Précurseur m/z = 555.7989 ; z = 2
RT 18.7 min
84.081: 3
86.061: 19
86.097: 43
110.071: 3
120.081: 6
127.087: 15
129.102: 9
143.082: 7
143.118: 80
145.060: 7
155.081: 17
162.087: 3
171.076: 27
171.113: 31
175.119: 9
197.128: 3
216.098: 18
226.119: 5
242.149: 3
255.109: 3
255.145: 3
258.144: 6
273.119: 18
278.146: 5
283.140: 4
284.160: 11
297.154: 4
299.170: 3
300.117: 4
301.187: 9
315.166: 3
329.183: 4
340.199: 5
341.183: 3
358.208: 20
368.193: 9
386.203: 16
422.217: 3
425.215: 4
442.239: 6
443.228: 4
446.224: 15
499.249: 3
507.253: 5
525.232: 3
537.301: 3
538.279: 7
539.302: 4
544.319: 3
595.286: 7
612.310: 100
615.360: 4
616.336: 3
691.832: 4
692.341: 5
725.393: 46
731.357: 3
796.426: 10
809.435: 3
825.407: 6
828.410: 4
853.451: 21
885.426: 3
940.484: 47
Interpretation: GISGAIGP[Oxidation]P[Oxidation]GPR
Est. probability: 75%
Measured neutral mass: 1109.583 Da
Fragment assignments: 86.097 Imm-L/I, 127.087 internal GP-CO, 143.082 internal GP[Oxidation]-CO, 143.118 a2, 145.060 internal SG, 155.081 internal GP, 171.076 internal GP[Oxidation], 171.113 b2, 175.119 y1, 216.098 internal SGA, 242.149 internal GAI, 255.145 y2-NH3, 258.144 b3, 284.160 internal IGP[Oxidation], 297.154 b4-H2O, 299.170 internal GAIG, 315.166 b4, 329.183 internal ISGA, 358.208 a5, 368.193 b5-H2O, 386.203 b5, 425.215 y4-NH3, 442.239 y4, 595.286 y6-NH3, 612.310 y6, 725.393 y7, 796.426 y8, 853.451 y9, 940.484 y10

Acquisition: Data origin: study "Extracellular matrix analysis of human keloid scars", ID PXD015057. Species of origin: Homo sapiens. Proteolysis was carried out with trypsin. Run on Q Exactive.